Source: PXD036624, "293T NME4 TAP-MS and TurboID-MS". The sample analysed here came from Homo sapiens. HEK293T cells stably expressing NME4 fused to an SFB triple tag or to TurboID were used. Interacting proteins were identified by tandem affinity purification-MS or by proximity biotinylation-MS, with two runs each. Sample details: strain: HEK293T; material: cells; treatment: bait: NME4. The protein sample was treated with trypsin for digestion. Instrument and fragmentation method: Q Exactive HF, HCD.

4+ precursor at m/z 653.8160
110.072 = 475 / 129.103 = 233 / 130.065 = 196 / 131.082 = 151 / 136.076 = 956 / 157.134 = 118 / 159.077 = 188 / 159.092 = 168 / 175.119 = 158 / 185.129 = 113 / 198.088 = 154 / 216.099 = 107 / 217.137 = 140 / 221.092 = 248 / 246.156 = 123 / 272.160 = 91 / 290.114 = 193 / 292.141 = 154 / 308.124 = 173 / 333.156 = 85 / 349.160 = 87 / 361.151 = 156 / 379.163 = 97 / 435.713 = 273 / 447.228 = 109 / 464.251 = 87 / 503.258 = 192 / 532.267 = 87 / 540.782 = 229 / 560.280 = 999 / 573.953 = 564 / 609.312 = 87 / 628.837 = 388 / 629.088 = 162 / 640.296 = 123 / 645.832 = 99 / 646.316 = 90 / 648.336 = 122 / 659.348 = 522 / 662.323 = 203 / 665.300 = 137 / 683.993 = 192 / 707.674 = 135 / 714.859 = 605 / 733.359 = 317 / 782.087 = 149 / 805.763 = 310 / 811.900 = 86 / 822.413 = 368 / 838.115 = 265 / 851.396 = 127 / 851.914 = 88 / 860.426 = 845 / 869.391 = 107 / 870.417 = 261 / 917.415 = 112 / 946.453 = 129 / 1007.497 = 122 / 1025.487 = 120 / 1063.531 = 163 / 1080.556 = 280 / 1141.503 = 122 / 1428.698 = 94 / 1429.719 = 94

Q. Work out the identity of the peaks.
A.
175.12: y1
246.16: y2
447.23: y4
662.32: y6
733.36: y7
870.42: y8
435.71: y8²⁺
1080.56: y10
540.78: y10²⁺
609.31: y11²⁺
714.86: y13²⁺
811.90: y15²⁺
860.43: y16²⁺
573.95: y16³⁺
946.45: y18²⁺
1025.49: y20²⁺
683.99: y20³⁺
707.67: y21³⁺
221.09: b2
308.12: b3
379.16: b4
1063.53: y10-NH3
532.27: y10-NH3²⁺
851.91: y16-NH3²⁺
290.11: b3-H2O
361.15: b4-H2O
131.08: int. SA-CO
157.13: int. AL-CO
159.08: int. SA
185.13: int. AL
198.09: int. SQ-H2O
216.10: int. SQ
272.16: int. SAL
292.14: int. PGH
349.16: int. HPN
640.30: int. PGHPNH
110.07: imm. H
136.08: imm. Y

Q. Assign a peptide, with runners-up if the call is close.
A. YGSALASAGDPGHPNHPLHASQNSAR
Probability correct: 0.99

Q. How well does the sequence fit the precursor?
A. Referenced to the computed m/z of 653.8142, the error is +2.8 ppm.

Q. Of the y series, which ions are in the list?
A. y1, y2, y4, y6, y7, y8, y10, y11, y13, y15, y16, y18, y20 and y21.